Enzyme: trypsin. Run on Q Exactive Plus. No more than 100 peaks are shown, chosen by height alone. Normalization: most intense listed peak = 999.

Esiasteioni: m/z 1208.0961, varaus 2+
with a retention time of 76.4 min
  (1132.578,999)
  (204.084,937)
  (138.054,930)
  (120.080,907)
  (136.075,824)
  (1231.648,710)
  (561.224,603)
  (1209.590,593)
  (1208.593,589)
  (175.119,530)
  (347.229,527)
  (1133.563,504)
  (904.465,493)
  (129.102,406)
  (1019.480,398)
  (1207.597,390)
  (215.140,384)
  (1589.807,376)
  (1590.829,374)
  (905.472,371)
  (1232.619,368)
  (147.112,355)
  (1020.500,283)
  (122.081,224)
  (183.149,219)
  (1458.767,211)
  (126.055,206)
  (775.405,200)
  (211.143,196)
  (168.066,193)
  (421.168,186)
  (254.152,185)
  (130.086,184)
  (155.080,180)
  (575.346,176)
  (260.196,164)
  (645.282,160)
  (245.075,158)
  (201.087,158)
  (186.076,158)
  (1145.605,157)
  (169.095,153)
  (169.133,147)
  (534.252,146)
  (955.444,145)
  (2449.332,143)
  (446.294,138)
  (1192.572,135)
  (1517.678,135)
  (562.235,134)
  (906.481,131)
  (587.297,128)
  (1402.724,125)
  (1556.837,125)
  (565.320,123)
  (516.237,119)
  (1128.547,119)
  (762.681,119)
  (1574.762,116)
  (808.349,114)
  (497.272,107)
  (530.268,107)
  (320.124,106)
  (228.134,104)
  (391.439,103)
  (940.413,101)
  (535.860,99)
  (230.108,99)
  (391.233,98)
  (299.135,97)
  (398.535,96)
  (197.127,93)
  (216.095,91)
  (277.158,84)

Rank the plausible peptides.
ITGFDEYMNLVLDEAEEVSIK
How sure: fairly high

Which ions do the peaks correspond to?
F immonium 120.080
y1-H2O 129.102
y1-NH3 130.086
Y immonium 136.075
y1 147.112
b2-H2O 197.127
internal EA 201.087
b2 215.140
internal NL 228.134
internal DE 245.075
b3-H2O 254.152
y2 260.196
internal GFD 320.124
y3 347.229
y4 446.294
b5-H2O 516.237
b5 534.252
y5 575.346
b6-H2O 645.282
y7 775.405
b7-H2O 808.349
y8 904.465
y8 iso1 905.472
y8 iso2 906.481
y9 1019.480
y10 1132.578
y11 1231.648
y13 1458.767
y14 1589.807

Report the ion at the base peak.
The signal at m/z 1132.578 is annotated y10: the last 10 residues (LDEAEEVSIK), charge 1+.

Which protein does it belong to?
Diacylglycerol kinase (AT9943_LOCUS17115, A0A7G2F795), residues 512 to 532 (not unique: other genes encoding it, 4).

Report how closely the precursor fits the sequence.
The expected m/z is 1208.0854, making the error +8.8 ppm.

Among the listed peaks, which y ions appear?
y1, y2, y3, y4, y5, y7, y8, y9, y10, y11, y13 and y14.